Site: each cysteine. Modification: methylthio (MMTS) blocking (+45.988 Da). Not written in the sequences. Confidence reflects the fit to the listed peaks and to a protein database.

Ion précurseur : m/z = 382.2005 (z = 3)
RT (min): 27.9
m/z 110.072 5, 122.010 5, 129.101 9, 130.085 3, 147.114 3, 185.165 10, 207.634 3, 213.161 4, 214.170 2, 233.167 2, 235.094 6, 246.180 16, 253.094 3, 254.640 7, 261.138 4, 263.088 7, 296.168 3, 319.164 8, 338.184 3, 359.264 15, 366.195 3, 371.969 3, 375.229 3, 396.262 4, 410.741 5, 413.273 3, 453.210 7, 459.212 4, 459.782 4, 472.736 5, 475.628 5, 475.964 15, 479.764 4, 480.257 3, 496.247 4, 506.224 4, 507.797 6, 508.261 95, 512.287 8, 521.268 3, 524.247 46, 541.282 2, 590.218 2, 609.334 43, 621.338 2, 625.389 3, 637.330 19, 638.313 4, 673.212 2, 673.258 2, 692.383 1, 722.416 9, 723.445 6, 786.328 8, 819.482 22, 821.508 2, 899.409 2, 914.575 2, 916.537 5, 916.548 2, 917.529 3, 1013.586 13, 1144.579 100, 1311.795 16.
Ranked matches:
1. SLHDAICIVK (99%)
Precursor mass error: +1.4 ppm
Share of listed intensity explained: 69%
Species: Trypanosoma brucei
Measured neutral mass: 1143.580 Da
Interpreted peaks:
110.072: imm. H
129.101: y1-H2O
130.085: y1-NH3
147.114: y1
185.165: internal IV-CO
213.161: internal IV
235.094: internal IC-CO
246.180: y2
253.094: internal HD
263.088: internal IC
319.164: b6++
338.184: b3
359.264: y3
453.210: b4
472.736: y8++
496.247: a5
508.261: y4
524.247: b5
609.334: a6
621.338: y5
637.330: b6
692.383: y6
786.328: b7
899.409: b8
1144.579: parent

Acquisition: The material is from Trypanosoma brucei. Sample conditions: genotype: PIH1D1 RNAi knockdown. Peptides were generated by digestion with trypsin. Instrument | TripleTOF 5600.